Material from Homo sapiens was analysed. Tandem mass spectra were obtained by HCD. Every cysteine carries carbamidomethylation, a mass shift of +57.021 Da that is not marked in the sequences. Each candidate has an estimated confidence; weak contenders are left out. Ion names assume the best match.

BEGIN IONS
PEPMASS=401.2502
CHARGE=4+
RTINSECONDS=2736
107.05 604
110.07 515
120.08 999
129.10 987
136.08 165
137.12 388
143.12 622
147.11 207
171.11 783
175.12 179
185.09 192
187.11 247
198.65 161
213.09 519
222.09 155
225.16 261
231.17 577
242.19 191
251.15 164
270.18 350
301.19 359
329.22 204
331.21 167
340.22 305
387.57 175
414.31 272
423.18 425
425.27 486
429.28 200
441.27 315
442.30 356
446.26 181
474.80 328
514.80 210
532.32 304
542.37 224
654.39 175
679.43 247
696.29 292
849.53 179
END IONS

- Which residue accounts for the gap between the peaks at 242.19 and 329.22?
  The gap comes to 87.03. The residue that fits is serine (S), residue mass 87.03.

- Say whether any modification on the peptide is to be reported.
  No, none.

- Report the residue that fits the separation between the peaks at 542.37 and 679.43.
  Between the peaks lies a gap of 137.06, matching histidine (H), for which the residue mass is 137.06.

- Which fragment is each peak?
  y1 +K at 147.11, y3 +GP at 301.19, y4 +K at 429.28, y5 +L at 542.37, y6 +H at 679.43, y6^2 at 340.22, y8 +GL at 849.53, y8^2 at 425.27, y9^2 +V at 474.80, y10^2 +D at 532.32, y11^3 +P at 387.57, b2 +KI at 242.19, b3 +S at 329.22, b4 +I at 442.30, b5^2 +P at 270.18, b6 +D at 654.39, y1-18 at 129.10, b2-17 at 225.16, a4 at 414.31, H immonium at 110.07

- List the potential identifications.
  KISIPDVGLHLKGPK
How sure: confident, 99%